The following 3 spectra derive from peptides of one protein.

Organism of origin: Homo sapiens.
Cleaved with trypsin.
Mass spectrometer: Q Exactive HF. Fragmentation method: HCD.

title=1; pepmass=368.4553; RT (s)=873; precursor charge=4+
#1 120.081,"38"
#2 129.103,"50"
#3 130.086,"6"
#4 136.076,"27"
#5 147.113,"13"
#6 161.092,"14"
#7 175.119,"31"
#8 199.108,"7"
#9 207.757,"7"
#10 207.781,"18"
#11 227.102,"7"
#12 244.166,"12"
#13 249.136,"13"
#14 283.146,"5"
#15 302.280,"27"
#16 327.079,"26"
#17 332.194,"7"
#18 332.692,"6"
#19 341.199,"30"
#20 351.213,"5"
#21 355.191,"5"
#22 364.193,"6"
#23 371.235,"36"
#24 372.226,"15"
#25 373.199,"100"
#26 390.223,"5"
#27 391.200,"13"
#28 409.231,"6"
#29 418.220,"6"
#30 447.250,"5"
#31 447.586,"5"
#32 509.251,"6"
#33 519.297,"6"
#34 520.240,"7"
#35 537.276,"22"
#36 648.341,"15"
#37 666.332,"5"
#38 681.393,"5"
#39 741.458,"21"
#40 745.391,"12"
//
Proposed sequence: NQLKELPEKM[+15.9949]PK - almost certain
Peak labels: 147.113 y1+; 244.166 y2+; 391.200 y3+; 519.297 y4+; 648.341 y5+; 745.391 y6+; 373.199 y6++; 249.136 y6+++; 129.103 y1-H2O+; 130.086 y1-NH3+; 681.393 y6-CH4SO+; 341.199 y6-CH4SO++; 364.193 parent-NH3++++

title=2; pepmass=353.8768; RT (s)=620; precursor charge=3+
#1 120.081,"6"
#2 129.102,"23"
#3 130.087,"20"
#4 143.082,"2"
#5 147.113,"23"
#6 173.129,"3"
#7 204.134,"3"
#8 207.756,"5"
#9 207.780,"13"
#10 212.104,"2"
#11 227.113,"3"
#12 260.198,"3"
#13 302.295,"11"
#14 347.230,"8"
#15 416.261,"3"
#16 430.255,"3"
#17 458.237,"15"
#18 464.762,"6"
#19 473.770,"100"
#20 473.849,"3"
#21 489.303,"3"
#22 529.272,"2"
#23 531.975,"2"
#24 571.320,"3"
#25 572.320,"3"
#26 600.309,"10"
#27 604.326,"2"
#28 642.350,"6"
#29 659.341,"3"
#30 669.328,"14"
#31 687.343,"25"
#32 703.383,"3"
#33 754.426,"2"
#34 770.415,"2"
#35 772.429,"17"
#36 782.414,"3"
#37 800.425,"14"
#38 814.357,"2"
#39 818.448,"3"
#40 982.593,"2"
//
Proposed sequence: ISRVDAASLK - almost certain
Peak labels: 147.113 y1+; 260.198 y2+; 347.230 y3+; 489.303 y5+; 604.326 y6+; 430.255 y8++; 473.770 y9++; 571.320 b5+; 642.350 b6+; 800.425 b8+; 129.102 y1-H2O+; 130.087 y1-NH3+; 464.762 y9-H2O++; 782.414 b8-H2O+; 173.129 a2+; 772.429 a8+; 143.082 internal AA; 458.237 internal SRVD

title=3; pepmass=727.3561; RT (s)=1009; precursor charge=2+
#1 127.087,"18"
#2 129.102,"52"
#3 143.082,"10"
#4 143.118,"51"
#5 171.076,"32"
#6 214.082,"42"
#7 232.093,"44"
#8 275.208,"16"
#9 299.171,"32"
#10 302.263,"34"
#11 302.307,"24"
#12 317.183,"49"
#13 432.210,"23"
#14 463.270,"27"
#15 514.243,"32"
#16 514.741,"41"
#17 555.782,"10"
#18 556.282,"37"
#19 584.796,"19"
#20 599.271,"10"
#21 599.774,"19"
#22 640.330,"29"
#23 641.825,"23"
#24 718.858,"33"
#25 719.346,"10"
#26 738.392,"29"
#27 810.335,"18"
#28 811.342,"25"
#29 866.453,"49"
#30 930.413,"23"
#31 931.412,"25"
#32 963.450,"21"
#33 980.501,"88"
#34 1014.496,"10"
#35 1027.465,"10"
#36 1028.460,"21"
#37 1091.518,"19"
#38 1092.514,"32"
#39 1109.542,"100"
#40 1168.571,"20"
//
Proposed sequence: SSGIENGAFQGMKK - almost certain
Peak labels: 275.208 y2+; 463.270 y4+; 738.392 y6+; 866.453 y8+; 980.501 y9+; 1109.542 y10+; 640.330 y12++; 232.093 b3+; 129.102 y1-H2O+; 1091.518 y10-H2O+; 1092.514 y10-NH3+; 214.082 b3-H2O+

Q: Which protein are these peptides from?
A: Decorin (DCN, P07585).

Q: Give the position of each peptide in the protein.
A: NQLKELPEKMPK (139-150), SSGIENGAFQGMKK (188-201), ISRVDAASLK (233-242).

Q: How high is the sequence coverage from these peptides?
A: The protein has 359 residues and they cover 36 of them (10%).